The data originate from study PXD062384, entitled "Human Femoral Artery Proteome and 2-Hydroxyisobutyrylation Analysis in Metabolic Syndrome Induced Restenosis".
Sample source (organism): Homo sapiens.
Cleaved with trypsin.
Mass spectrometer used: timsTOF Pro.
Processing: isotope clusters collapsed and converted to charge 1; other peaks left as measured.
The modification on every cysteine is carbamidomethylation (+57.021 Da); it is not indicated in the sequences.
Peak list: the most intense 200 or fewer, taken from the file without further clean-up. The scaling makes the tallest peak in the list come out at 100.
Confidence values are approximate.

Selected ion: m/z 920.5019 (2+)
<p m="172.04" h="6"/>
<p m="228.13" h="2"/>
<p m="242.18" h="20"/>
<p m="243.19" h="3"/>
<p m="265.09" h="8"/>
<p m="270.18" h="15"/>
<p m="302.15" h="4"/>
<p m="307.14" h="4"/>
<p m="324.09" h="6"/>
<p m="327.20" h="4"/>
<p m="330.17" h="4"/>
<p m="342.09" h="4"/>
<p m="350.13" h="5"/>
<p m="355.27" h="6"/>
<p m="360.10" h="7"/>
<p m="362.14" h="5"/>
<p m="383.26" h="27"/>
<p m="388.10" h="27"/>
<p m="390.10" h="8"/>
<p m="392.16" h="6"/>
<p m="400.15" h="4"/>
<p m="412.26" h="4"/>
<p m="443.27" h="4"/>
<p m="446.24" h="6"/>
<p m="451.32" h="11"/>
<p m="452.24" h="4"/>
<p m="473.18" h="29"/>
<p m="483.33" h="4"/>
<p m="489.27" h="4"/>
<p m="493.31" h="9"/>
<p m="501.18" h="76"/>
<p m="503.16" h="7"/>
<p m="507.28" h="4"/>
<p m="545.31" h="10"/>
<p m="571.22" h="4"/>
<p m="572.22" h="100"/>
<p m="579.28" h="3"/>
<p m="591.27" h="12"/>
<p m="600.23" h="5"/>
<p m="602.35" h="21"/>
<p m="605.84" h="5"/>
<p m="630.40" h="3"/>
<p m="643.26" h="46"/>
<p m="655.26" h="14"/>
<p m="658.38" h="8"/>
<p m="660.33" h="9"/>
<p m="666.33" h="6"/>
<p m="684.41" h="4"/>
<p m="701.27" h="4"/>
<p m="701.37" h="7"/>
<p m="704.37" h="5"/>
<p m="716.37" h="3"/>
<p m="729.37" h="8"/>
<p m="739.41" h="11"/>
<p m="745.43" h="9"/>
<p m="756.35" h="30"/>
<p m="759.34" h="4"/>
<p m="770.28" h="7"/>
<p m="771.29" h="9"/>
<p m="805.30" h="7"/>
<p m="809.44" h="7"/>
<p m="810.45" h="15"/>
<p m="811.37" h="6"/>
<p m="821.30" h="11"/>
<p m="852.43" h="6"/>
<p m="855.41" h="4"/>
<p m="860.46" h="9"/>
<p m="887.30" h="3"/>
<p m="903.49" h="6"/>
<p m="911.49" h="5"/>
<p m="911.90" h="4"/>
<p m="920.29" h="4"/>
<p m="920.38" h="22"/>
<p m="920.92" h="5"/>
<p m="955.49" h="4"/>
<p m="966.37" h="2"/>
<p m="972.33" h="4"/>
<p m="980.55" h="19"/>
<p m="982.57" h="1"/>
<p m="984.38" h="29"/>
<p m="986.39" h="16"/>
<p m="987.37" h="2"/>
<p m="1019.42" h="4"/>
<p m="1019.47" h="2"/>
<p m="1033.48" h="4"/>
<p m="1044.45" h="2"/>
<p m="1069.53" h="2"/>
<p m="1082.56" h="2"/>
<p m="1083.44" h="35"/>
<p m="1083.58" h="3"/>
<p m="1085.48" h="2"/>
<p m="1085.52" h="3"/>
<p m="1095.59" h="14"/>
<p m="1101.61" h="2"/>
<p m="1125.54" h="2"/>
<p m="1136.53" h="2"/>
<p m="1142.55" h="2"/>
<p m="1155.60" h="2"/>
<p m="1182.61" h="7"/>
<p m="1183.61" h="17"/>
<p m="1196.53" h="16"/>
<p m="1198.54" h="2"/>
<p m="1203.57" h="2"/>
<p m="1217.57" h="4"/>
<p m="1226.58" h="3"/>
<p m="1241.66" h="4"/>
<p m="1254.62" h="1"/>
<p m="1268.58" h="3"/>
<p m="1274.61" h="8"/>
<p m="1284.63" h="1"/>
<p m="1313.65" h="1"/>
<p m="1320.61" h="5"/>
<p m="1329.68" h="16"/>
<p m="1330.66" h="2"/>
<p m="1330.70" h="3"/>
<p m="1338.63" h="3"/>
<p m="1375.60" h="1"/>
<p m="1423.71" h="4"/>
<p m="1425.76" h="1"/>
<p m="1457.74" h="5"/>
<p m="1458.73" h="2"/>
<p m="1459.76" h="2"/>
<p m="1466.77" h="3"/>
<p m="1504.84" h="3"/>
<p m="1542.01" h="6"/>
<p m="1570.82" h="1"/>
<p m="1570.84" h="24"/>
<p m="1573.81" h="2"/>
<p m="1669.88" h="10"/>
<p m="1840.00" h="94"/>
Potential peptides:
1) VSKAVEVM(+15.99)IQHVENLK (prob. 90%)
Modifications: oxidation on M8 | Elemental formula: C80H138N22O25S | Error: -1.7 ppm | Matched intensity: 14% | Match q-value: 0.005 | Source protein: Inositol 1,4,5-triphosphate receptor associated 2 (IRAG2, Q12912) | Protein positions: 307-322 | Species: Homo sapiens | Observed mass: 1838.989 Da | Stretches of unproven order: V1-M8, I9-Q10, V12-E13, N14-K16
Fragment assignments:
602.35 y5
739.41 y6
860.46 b8
911.49 prec-H2O^2
980.55 y8
1083.58 b10-H2O
1101.61 b10
1466.77 b13
1840.00 prec